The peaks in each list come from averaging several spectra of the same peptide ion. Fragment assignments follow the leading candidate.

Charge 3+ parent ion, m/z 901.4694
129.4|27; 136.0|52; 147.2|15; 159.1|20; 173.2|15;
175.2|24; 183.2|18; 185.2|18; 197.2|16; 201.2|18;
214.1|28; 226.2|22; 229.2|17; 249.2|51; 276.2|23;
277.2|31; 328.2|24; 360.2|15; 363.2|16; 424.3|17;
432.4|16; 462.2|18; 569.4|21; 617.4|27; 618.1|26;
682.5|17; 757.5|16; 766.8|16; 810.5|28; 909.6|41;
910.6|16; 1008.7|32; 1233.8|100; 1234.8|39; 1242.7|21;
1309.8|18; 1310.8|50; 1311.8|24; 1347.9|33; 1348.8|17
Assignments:
mz,ion
175.2,y1
432.4,y4
569.4,y5
682.5,y6
810.5,y7
909.6,y8
1008.7,y9
1233.8,y11
617.4,y11(2+)
1347.9,y12
766.8,y14(2+)
277.2,b2
424.3,b3
1242.7,b10
757.5,y14-18(2+)
249.2,a2
136.0,Imm-Y
910.6,y8 isotope
1234.8,y11 isotope
1348.8,y12 isotope
Top candidate: YIFQFDDEIALNPQVVQLHGSIR
Estimated confidence: secure
Mods: none
Molecular formula: C124H188N32O36
Calculated monoisotopic mass: 2701.3864 Da
Explained intensity: 59%
Bond coverage: 13 of 22
Order not shown by the fragments: Y1-I2, Q4-I9, P13-Q14, G20-I22

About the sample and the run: The sample was sourced from Zea mays. Peptides were fragmented with HCD. MS2 resolution: low (0.5 m/z tolerance).